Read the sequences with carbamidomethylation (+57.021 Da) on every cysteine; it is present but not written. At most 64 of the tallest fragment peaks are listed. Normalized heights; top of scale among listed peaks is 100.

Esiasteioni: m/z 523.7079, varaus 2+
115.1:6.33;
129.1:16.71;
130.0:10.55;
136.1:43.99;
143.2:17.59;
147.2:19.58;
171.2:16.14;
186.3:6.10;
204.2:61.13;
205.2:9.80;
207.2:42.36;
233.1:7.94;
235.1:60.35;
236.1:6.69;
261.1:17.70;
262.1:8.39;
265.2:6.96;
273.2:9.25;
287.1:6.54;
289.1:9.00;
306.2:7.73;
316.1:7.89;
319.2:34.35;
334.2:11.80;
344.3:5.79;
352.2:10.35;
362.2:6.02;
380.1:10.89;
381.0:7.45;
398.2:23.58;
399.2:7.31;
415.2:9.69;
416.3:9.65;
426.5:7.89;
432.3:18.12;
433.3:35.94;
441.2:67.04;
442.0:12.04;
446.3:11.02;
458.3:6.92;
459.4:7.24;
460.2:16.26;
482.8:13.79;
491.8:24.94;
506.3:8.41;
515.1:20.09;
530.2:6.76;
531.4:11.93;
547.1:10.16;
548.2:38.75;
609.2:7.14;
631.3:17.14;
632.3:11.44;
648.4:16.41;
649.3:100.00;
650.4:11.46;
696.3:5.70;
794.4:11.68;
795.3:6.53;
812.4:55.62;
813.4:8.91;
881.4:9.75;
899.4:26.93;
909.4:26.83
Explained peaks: y1 147.2 | y2 204.2 | y3 319.2 | y4 433.3 | y5 548.2 | y6 649.3 | y7 812.4 | y8 899.4 | b2 235.1 | b3 398.2 | y1-H2O 129.1 | y2-H2O 186.3 | y4-H2O 415.2 | y5-H2O 530.2 | y6-H2O 631.3 | y7-H2O 794.4 | y8-H2O 881.4 | b3-H2O 380.1 | a2 207.2 | imm(Y) 136.1 | b3 M+1 399.2 | y6 M+1 650.4 | y7 M+1 813.4
Leading candidate: M(+15.99)SYTDNN(+0.98)GK
Conf.: 99%
Other possibilities: none
Formula: C41H63N11O19S | Matched intensity: 56% | Bonds covered: 8 of 8 | Stretches of unproven order: none

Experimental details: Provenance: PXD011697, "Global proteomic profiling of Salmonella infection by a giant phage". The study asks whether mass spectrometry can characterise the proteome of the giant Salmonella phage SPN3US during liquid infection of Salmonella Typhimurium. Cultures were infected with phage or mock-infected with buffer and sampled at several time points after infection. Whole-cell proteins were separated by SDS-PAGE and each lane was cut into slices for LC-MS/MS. Recorded for this sample: organism: Salmonella enterica serovar Typhimurium; material: cells; medium: M9CA medium with glucose. The enzyme used for digestion was trypsin. Instrument: Orbitrap Fusion Lumos. MS2 resolution: low (0.5 m/z tolerance).